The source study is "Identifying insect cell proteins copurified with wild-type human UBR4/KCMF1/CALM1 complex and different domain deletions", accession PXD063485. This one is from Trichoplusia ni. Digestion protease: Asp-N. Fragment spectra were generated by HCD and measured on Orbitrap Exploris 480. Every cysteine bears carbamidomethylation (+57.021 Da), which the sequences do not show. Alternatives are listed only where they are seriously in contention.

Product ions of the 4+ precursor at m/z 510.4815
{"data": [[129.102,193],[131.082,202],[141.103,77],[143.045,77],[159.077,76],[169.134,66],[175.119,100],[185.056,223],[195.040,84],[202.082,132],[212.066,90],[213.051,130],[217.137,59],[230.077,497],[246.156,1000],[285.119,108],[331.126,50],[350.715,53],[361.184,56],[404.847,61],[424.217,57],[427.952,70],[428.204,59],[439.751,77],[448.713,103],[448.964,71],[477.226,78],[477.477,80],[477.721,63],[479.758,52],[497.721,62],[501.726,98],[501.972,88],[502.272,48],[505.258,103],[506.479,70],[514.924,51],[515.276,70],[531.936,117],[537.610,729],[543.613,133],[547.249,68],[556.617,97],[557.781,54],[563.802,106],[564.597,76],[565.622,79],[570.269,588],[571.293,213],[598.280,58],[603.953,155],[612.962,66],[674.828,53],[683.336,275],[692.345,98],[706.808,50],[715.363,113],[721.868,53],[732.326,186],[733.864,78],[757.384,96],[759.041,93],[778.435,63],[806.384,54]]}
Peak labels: 246.156 y2, 570.269 y14+++, 230.077 b2, 603.953 y15+++, 202.082 a2, 213.051 b2-NH3, 175.119 y1, 757.384 y13-H3PO4++, 212.066 b2-H2O, 427.952 y14++++, 547.249 y5, 404.847 y9+++, 428.204 y14++++ iso1, 361.184 y3, 557.781 y9-H3PO4++, 721.868 y12-H3PO4++, 331.126 b3, 706.808 y11++
Best match: DNTPAKAERRS[+79.9663]WGEDAR
How sure: 90%
Theoretical neutral mass: 2037.9018 Da | Matched intensity: 39% | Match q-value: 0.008 | Measured neutral mass: 2037.897 Da | Order not fixed by the main ion series: D1-N2, P4-K6, A7-E8, R9-W12, G13-E14